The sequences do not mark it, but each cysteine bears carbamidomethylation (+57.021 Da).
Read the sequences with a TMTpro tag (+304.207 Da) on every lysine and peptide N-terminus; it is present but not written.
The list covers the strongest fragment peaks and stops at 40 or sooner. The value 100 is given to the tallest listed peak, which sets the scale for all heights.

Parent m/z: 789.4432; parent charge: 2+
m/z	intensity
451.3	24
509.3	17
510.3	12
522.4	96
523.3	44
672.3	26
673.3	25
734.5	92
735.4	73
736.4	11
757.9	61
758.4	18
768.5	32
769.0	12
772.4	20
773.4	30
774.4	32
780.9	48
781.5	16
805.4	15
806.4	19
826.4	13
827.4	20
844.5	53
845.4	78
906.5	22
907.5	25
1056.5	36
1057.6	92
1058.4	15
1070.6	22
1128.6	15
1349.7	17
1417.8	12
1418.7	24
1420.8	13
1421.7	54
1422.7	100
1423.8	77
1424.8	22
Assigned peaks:
451.3: y1
522.4: y2
734.5: y4
805.4: y5
906.5: y6
509.3: b2
672.3: b3
773.4: b4
844.5: b5
1056.5: b7
826.4: b5-H2O
523.3: y2 iso1
Call: GFYTAPDAK - 0.99
Formula: C61[13C]14H114N12[15N]4O20
Monoisotopic mass: 1576.8746 Da
Matched intensity: 33%
Cleavages seen: 6 of 8
Protein: Krev interaction trapped protein 1 (KRIT1, O00522)
Organism: Homo sapiens
Neutral mass: 1576.872 Da

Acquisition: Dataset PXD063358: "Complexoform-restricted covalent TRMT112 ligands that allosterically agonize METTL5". Sample from Homo sapiens. Conditions of this sample: strain: Ramos; material: cells; extract: streptavidin enrichment of probe-labelled proteins (protein-directed ABPP); method: TMT multiplex, MS3, Orbitrap; multiplexed conditions: DMSO or competitors FWG-1A, FWG-1B, FWG-2A, FWG-2B (50 µM, 3 h) followed by alkyne probes FWG-3A, FWG-3B, FWG-4A, FWG-4B (10 µM, 1 h); fraction: 08. The protease used was trypsin. These are CID spectra. Expect fragment mass errors of up to 0.5 m/z.